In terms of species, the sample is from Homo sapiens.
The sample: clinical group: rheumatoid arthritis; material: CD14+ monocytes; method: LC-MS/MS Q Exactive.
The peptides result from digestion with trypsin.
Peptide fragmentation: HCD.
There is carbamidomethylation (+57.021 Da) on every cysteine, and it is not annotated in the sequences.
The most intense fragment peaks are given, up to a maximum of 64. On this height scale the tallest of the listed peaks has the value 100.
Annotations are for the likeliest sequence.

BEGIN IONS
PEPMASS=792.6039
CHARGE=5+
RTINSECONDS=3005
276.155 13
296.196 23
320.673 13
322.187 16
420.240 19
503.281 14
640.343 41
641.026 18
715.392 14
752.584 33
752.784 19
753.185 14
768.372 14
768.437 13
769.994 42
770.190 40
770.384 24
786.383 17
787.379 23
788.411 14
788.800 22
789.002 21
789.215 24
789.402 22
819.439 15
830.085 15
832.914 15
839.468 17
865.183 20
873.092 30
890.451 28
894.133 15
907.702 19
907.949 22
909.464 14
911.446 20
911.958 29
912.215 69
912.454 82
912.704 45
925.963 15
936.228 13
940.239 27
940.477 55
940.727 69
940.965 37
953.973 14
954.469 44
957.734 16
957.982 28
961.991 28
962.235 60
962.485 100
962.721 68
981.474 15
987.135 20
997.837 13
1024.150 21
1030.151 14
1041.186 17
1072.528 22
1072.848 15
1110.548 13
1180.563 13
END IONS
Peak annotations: y2 +EK 276.16 | y4 +NL 503.28 | y5 +H 640.34 | y5 2+ 320.67 | y6 +K 768.44 | y7 +A 839.47 | y7 2+ 420.24 | y19 2+ 1180.56 | y19 3+ 787.38 | y20 3+ +K 830.09 | y21 3+ +E 873.09 | y25 3+ 1030.15 | y26 3+ +K 1072.85 | y27 3+ +L 1110.55 | y31 5+ 752.58 | b25 3+ 997.84 | b3-H2O 296.20 | precursor-H2O 5+ 789.00 | y31 5+ iso1 752.78
Assignment: LSLSTKLKQVEDEKN(deam)SFREQLEEEEEAKHNLEK 0.35; LSLSTKLKQVEDEKNSFREQLEEEEEAKHNLEK with an M+1 precursor 0.30; LSLSTKLKQVEDEKNSFREQ(deam)LEEEEEAKHNLEK 0.20; LSLSTKLKQ(deam)VEDEKNSFREQLEEEEEAKHNLEK 0.05
Measured neutral mass: 3957.983 Da